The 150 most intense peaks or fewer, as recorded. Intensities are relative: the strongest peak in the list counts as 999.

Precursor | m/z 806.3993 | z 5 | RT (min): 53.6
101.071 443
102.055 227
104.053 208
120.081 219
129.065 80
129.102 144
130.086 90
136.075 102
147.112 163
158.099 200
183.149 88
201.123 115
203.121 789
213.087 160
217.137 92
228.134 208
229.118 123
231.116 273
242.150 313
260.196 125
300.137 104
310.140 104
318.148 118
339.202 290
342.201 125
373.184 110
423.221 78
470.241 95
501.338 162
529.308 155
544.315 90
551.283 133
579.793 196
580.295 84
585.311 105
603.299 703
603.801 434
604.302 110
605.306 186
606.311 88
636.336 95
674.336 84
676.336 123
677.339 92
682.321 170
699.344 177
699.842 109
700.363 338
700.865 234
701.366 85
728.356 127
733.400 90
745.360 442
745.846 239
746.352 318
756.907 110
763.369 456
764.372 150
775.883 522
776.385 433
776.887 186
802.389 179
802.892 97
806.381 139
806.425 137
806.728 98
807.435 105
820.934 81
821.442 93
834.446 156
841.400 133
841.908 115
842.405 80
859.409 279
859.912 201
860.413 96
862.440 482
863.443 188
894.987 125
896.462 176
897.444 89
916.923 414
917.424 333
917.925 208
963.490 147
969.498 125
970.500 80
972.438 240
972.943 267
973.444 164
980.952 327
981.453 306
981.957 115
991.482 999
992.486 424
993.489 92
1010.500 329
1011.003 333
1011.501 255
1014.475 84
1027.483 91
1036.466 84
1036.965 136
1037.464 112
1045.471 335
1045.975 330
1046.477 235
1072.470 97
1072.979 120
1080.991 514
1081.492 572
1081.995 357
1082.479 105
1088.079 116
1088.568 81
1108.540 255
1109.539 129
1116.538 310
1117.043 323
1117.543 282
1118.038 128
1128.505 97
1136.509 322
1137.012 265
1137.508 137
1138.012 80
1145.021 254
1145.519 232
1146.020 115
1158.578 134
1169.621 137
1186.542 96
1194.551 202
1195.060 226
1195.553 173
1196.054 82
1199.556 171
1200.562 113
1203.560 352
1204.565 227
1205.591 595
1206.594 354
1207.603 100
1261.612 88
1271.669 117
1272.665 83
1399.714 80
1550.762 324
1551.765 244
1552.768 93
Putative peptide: MVSLLQEKNDLQLQVQAEQDNLNDAEERC(cam)DQLIK
Certainty: 99%
Elemental formula: C167H279N49O62S2
Bonds covered: 20 of 33
Protein match: Myosin-6 (MYH6, P13533)
Residues: 879-912
Protein's organism: Homo sapiens
Ions assigned:
147.112	y1 +K
260.196	y2 +I
501.338	y4 +QL
1261.612	y10
745.846	y12²⁺ +ND
802.389	y13²⁺ +L
859.409	y14²⁺ +N
916.923	y15²⁺ +D
980.952	y16²⁺ +Q
1045.471	y17²⁺ +E
1080.991	y18²⁺ +A
1145.021	y19²⁺ +Q
1194.551	y20²⁺ +V
231.116	b2 +MV
318.148	b3 +S
544.315	b5 +LL
1158.578	b10
579.793	b10²⁺
1271.669	b11 +L
636.336	b11²⁺
1399.714	b12 +Q
700.363	b12²⁺
756.907	b13²⁺ +L
820.934	b14²⁺ +Q
129.102	y1-H2O
130.086	y1-NH3
972.438	y16-NH3²⁺
1036.466	y17-H2O²⁺
1036.965	y17-NH3²⁺
1072.470	y18-NH3²⁺
1136.509	y19-NH3²⁺
300.137	b3-H2O
203.121	a2
101.071	imm(Q)
102.055	imm(E)
104.053	imm(M)
580.295	b10²⁺ isotope
700.865	b12²⁺ isotope
701.366	b12²⁺ 2nd isotope
746.352	y12²⁺ isotope
802.892	y13²⁺ isotope
821.442	b14²⁺ isotope
859.912	y14²⁺ isotope
860.413	y14²⁺ 2nd isotope
917.424	y15²⁺ isotope
917.925	y15²⁺ 2nd isotope
972.943	y16-NH3²⁺ isotope
973.444	y16-NH3²⁺ 2nd isotope
981.453	y16²⁺ isotope
981.957	y16²⁺ 2nd isotope
1037.464	y17-NH3²⁺ isotope
1045.975	y17²⁺ isotope
1046.477	y17²⁺ 2nd isotope
1072.979	y18-NH3²⁺ isotope
1081.492	y18²⁺ isotope
1081.995	y18²⁺ 2nd isotope
1137.012	y19-NH3²⁺ isotope
1137.508	y19-NH3²⁺ 2nd isotope
1138.012	y19-NH3²⁺ 3rd isotope
1145.519	y19²⁺ isotope
1146.020	y19²⁺ 2nd isotope
1195.060	y20²⁺ isotope
1195.553	y20²⁺ 2nd isotope
1196.054	y20²⁺ 3rd isotope
1272.665	b11 isotope

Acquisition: Species: Homo sapiens. Sample details: material: right atrium biopsy; clinical group: mitral valve regurgitation; fraction: 12. Digestion protease: trypsin. Recorded with HCD fragmentation (instrument: Q Exactive).